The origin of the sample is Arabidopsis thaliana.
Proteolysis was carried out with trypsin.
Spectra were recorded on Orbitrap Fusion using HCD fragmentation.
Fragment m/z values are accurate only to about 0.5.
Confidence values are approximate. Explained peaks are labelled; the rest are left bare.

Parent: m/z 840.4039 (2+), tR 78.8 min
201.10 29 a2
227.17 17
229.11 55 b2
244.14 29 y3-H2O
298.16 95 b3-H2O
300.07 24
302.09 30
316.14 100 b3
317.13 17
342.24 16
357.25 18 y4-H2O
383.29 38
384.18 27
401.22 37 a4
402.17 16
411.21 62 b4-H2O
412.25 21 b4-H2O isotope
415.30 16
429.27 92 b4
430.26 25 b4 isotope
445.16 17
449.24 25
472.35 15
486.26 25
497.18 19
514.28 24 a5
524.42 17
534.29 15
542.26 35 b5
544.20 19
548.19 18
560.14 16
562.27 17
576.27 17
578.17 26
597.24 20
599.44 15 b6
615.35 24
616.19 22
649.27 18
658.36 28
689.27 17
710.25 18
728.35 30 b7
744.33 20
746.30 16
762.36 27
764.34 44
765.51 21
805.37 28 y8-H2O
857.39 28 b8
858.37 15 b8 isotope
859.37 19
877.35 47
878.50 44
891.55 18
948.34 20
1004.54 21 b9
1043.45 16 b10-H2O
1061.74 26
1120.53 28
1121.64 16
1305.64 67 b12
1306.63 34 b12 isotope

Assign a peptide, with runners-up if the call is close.
IDSILGEEFGEDLATA 0.99